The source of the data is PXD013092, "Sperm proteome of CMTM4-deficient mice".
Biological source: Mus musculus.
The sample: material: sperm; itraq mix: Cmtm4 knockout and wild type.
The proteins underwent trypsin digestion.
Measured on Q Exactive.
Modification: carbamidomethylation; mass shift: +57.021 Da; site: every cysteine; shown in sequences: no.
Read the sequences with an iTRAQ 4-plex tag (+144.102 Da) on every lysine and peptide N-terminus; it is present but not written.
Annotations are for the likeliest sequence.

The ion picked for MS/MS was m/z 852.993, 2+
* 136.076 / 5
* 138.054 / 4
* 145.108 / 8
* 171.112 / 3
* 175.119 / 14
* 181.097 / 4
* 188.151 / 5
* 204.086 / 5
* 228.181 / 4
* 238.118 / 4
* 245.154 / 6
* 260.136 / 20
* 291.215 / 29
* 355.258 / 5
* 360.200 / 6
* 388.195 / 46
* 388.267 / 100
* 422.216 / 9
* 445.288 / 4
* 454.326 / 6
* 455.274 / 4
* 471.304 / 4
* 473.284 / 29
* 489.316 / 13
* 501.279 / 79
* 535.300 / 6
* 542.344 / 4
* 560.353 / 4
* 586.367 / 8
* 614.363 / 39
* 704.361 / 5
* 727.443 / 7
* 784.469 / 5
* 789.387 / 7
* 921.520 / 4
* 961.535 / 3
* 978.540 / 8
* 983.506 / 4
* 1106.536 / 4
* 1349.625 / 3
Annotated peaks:
mz,ion
136.076,imm Y
145.108,tag ion
171.112,LG internal
260.136,b1
291.215,y1
360.200,a2
388.195,b2
388.267,y2
471.304,y3-H2O
473.284,a3
489.316,y3
501.279,b3
542.344,y4-H2O
560.353,y4
586.367,a4
614.363,b4
727.443,b5
784.469,b6
921.520,y7
978.540,y8
Plausible peptides:
1) DQLLLGPTYATPK, probability 99%
Modified residues: only the fixed ones
Elemental formula: C73[13C]6H129N17[15N]2O22
Explained intensity: 80%
Source protein: Trifunctional enzyme subunit beta, mitochondrial (Hadhb, Q99JY0)
Species: Mus musculus
Order not shown by the fragments: P7-Y9